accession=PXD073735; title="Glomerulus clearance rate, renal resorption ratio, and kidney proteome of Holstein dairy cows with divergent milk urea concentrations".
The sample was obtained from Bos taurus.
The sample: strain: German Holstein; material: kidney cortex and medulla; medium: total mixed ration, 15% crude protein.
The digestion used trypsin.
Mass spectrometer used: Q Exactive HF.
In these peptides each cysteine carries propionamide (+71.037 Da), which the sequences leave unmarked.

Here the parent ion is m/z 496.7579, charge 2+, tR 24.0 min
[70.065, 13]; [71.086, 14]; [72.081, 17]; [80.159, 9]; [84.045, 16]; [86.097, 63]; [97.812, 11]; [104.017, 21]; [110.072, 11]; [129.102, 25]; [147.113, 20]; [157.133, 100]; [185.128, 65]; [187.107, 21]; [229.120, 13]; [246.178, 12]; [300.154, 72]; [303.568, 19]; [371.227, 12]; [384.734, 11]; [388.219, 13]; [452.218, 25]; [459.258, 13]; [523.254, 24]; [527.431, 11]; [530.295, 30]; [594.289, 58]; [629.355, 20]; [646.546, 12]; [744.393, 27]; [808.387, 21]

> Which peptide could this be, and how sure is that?
#1 ALDVAAGM(ox)TK, 0.99

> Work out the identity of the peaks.
y_1 at 147.113, y_4 at 452.218, y_5 at 523.254, y_6 at 594.289, y_8 at 808.387, b_2 at 185.128, b_3 at 300.154, y_1-H2O at 129.102, y_4-CH4SO at 388.219, y_5-CH4SO at 459.258, y_6-CH4SO at 530.295, y_8-CH4SO at 744.393, a_2 at 157.133, internal LD at 229.120, immonium V at 72.081, immonium L/I at 86.097

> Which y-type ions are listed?
y1, y4, y5, y6 and y8.

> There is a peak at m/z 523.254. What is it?
Peak m/z 523.254 -> y_5: the last 5 residues (AGMTK), charge 1+.

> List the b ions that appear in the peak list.
b2 and b3.